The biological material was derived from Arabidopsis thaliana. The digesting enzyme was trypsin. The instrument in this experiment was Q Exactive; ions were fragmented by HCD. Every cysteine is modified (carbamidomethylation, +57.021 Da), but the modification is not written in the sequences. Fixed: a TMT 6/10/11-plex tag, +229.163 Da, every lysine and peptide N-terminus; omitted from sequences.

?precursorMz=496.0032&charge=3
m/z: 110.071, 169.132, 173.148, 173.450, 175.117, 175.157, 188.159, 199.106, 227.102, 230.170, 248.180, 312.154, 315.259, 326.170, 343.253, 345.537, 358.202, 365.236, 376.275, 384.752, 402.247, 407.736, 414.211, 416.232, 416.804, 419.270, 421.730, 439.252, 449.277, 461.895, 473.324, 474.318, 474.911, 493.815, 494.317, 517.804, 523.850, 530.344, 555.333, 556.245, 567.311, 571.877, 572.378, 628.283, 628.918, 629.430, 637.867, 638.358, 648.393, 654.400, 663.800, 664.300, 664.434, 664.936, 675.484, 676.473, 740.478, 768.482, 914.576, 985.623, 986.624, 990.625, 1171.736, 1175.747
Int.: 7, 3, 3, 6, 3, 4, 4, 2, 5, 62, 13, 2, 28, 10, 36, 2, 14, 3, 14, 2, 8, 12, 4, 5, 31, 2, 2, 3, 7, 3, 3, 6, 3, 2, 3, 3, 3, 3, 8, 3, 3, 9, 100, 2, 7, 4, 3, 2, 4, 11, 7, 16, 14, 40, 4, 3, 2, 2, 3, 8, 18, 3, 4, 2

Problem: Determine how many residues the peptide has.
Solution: 7 amino acid residues.

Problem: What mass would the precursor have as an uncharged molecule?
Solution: 1484.988 Da, found by subtracting 1.00728 from the m/z and multiplying the difference by 3.

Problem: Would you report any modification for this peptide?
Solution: No, there is none to report.

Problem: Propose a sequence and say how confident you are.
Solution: IPVDVKK
Confidence: probable

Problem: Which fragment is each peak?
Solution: 230.170 = intact tag | 312.154 = int(PVD) | 315.259 = a1 | 343.253 = b1 | 376.275 = y1 | 416.804 = y3++ | 474.318 = y4++ | 523.850 = y5++ | 572.378 = y6++ | 654.400 = b4 | 768.482 = int(PVDVK)